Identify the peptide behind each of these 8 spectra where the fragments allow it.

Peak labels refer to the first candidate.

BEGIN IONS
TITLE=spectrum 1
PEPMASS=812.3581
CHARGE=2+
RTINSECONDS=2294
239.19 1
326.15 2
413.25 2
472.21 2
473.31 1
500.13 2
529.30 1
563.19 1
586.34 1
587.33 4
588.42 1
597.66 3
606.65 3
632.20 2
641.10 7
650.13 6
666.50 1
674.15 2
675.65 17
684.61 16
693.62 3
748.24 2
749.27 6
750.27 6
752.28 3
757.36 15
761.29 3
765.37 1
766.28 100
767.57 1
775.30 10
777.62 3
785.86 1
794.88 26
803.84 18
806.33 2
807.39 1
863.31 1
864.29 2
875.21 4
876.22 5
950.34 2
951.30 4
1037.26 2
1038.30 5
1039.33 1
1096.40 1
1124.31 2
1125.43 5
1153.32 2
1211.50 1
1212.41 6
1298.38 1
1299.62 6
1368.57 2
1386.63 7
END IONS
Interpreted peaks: 749.27 b5, 1038.30 y11, 875.21 y10, 587.33 y6, 761.29 y8, 1368.57 b13-NH3, 674.15 y7, 950.34 b8, 472.21 b2, 1124.31 b10, 500.13 y5, 588.42 y6 M+1, 1039.33 y11 M+1, 1211.50 b11
Likeliest peptide: [TMT6plex]-NQGGYGGSSSSSSYG
Probability: 90%

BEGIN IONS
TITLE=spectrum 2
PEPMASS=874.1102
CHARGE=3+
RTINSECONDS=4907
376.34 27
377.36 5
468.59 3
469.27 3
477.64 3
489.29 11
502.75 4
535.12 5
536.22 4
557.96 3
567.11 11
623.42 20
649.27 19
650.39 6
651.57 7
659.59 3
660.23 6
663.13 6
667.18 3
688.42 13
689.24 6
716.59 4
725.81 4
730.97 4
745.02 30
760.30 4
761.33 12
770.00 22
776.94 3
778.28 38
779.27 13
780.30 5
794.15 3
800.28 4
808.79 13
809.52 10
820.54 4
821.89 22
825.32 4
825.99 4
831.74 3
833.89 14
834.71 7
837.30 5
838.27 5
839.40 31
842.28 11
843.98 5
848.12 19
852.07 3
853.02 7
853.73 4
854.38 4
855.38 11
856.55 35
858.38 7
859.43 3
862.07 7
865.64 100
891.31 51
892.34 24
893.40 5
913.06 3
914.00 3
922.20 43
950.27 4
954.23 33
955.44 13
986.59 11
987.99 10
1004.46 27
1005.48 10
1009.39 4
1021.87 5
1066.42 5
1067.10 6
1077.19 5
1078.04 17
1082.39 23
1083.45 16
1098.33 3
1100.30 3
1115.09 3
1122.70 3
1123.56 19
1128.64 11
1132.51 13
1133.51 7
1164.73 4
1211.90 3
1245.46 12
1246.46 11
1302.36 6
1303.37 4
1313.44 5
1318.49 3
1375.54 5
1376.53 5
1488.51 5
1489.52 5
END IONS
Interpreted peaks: 865.64 b13^2, 891.31 y5, 922.20 b14^2, 778.28 y4, 856.55 b13-H2O^2, 954.23 b6, 745.02 b11^2, 376.34 y1, 1004.46 y6, 892.34 y5 M+1, 1082.39 b7, 770.00 y11^2, 649.27 y3, 1083.45 b7 M+1, 833.89 y12^2, 688.42 y10^2, 808.79 b12^2, 1132.51 y7, 779.27 y4 M+1, 1245.46 b8, 855.38 b5, 986.59 b15^2, 1246.46 b8 M+1, 489.29 y2, 1005.48 y6 M+1, 1133.51 y7 M+1, 650.39 y3 M+1, 1489.52 b11 M+1, 1066.42 b16^2, 837.30 b5-H2O, 1376.53 y10 M+1, 1375.54 y10, 1488.51 b11, 377.36 y1 M+1, 760.30 y4-H2O, 667.18 b3
Likeliest peptide: [TMT6plex]-NYC[Carbamidomethyl]STVQYGN[Deamidated]AQIIEC[Carbamidomethyl]LK[TMT6plex]
Probability: 95%

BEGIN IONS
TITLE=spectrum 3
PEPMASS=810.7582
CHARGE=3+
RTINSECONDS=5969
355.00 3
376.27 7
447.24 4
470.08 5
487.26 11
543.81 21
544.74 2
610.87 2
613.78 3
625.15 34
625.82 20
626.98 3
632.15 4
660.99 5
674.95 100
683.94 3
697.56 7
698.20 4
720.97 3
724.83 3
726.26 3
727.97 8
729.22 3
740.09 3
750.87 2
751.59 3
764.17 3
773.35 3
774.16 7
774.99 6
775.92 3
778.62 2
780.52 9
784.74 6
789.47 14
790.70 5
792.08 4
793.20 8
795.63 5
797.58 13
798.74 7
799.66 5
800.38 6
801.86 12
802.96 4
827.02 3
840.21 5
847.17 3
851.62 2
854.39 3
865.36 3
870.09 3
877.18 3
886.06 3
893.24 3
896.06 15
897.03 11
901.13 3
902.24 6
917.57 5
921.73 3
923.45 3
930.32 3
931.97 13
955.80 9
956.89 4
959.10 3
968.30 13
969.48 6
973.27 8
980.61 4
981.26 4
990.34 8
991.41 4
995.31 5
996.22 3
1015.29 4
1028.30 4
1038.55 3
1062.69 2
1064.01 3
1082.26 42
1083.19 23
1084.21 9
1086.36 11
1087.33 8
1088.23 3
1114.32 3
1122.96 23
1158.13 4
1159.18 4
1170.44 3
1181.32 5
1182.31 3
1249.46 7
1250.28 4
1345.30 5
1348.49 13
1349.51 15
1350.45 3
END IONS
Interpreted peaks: 674.95 b11^2, 1082.26 y11, 625.15 b10^2, 1122.96 b20^2, 1083.19 y11 M+1, 543.81 b9^2, 896.06 y9-H2O, 1348.49 b11, 897.03 y9-H2O M+1, 1086.36 b9, 487.26 b8^2 or b3, 1087.33 b9 M+1, 973.27 b8, 1249.46 b10, 774.16 b6, 902.24 b7, 1181.32 y12, 1250.28 b10 M+1, 355.00 y4, 1182.31 y12 M+1
Likeliest peptide: [TMT6plex]-GSITSVQAIYVPADDLTDPAPA
Probability: 99%

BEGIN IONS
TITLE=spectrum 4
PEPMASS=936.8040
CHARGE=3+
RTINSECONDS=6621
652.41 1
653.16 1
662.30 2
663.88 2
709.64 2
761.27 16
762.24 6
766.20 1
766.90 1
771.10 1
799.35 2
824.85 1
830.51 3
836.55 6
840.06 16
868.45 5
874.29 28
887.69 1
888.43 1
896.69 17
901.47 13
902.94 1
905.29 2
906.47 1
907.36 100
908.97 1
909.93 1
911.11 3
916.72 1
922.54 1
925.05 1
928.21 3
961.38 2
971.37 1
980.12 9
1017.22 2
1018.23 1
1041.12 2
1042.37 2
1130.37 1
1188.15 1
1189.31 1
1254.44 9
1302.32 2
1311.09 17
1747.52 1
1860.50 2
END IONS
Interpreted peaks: 907.36 b22^3, 1311.09 b21^2, 896.69 b14^2, 761.27 b5, 840.06 b13^2, 1254.44 b20^2, 762.24 b5 M+1, 662.30 b4, 709.64 b11^2, 1017.22 y9, 1018.23 y9 M+1
Likeliest peptide: [TMT6plex]-ITAFVPNDGC[Carbamidomethyl]LNFIEENDEVLVA
Probability: 60%

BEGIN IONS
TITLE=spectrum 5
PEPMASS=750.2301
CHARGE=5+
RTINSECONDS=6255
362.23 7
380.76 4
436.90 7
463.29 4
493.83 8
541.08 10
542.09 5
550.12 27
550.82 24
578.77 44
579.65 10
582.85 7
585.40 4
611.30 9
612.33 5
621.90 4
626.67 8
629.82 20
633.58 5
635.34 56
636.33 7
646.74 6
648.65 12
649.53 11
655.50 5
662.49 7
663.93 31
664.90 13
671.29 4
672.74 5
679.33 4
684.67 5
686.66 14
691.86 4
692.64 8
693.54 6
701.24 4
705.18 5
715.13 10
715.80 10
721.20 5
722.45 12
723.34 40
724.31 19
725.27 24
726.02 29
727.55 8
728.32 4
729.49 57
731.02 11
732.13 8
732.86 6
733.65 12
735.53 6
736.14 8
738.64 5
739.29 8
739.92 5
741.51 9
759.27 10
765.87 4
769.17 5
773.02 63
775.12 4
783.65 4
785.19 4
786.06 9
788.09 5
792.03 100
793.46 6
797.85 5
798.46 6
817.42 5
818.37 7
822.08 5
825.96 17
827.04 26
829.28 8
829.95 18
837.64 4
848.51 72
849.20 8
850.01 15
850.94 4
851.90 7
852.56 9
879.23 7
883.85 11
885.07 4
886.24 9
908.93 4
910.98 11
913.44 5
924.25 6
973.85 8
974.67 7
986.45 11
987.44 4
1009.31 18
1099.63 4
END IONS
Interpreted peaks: 635.34 b10^2, 723.34 y4, 663.93 b11^2, 726.02 y8^2, 827.04 y19^3, 724.31 y4 M+1, 825.96 y10^2, 850.01 b15^2, 986.45 b7, 759.27 b5, 541.08 y5^2, 741.51 b5-H2O, 987.44 b7 M+1, 463.29 y2, 1099.63 b8
Likeliest peptide: [TMT6plex]-SITDIINIGIGGSDLGPLMVTE[Carbamidomethyl]ALK[TMT6plex]PYSK[TMT6plex]
Probability: 20%
Other contenders: [TMT6plex]-SITDIINIGIGGSDLGPLM[Carbamidomethyl]VTEALK[TMT6plex]PYSK[TMT6plex] 20%
The peaks do not settle the modification site.

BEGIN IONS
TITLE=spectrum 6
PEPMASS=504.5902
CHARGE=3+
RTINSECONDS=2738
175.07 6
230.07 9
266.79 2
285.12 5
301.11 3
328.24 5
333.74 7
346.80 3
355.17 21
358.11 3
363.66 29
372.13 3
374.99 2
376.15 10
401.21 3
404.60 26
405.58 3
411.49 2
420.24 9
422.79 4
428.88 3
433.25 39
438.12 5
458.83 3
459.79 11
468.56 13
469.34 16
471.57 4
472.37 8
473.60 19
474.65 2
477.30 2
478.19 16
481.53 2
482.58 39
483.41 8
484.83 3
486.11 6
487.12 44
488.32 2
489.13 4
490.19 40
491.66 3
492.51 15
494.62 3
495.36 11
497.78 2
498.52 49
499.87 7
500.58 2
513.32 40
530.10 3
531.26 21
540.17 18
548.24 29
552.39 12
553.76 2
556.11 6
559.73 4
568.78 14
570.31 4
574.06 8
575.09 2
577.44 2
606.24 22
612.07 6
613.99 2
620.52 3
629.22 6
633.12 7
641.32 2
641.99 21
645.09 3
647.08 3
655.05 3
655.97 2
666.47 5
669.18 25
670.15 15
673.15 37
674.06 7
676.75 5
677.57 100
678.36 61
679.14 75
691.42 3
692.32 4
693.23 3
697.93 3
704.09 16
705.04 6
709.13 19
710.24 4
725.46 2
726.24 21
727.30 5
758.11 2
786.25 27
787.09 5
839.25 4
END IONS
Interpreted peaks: 498.52 prec-H2O^3, 433.25 y2, 482.58 b7^2, 548.24 y3, 404.60 y5^2, 606.24 y9^2, 531.26 y3-NH3 or b8-H2O^2, 540.17 b8^2, 568.78 b9^2, 376.15 y1, 301.11 b1
Likeliest peptide: [TMT6plex]-AAC[Carbamidomethyl]N[Deamidated]GPYDGK[TMT6plex]
Probability: 98%

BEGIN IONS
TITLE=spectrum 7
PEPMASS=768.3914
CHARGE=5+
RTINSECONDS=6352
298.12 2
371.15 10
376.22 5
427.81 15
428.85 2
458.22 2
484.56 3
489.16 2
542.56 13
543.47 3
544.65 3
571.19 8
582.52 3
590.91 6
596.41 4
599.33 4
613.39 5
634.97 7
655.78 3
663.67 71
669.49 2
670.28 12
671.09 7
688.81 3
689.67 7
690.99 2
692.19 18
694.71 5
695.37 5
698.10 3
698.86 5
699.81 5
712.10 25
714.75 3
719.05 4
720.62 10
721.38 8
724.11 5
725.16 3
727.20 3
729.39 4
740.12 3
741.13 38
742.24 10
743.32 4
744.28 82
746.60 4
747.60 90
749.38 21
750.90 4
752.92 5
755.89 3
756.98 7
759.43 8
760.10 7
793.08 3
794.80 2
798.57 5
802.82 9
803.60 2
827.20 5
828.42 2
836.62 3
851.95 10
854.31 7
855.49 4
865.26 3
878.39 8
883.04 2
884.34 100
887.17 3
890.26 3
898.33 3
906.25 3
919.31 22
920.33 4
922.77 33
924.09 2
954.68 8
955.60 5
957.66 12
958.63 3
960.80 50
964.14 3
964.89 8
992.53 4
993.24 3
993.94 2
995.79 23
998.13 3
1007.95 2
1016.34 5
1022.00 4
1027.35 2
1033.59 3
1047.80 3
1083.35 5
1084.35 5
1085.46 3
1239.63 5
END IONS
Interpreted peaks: no assignments
Likeliest peptide: not identified

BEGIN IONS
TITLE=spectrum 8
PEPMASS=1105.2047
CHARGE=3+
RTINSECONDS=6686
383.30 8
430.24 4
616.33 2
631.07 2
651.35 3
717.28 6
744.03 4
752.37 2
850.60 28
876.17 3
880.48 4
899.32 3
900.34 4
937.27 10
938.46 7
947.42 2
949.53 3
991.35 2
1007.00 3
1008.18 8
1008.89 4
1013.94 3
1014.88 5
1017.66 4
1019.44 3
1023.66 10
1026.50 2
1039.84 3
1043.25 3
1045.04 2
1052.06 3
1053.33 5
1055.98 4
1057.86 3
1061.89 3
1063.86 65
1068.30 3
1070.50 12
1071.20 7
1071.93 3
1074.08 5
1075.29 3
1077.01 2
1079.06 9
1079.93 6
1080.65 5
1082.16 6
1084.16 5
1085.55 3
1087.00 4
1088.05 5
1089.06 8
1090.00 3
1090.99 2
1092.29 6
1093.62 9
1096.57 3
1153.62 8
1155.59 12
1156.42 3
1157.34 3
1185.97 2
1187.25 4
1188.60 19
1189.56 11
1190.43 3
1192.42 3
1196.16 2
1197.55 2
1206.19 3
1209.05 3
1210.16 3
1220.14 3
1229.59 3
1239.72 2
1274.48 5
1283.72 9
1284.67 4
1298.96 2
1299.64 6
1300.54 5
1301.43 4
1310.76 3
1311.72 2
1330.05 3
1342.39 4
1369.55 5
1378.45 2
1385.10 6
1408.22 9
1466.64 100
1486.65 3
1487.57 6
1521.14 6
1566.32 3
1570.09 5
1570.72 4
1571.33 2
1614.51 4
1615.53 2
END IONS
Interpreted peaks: no assignments
Likeliest peptide: none found

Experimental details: The biological source of the sample is Mus musculus. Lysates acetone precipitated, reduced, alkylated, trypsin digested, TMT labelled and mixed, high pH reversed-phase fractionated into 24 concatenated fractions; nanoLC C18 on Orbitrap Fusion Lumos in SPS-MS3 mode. Digestion enzyme: trypsin. Fragment ions were generated by CID. Fragment m/z values are accurate only to about 0.5.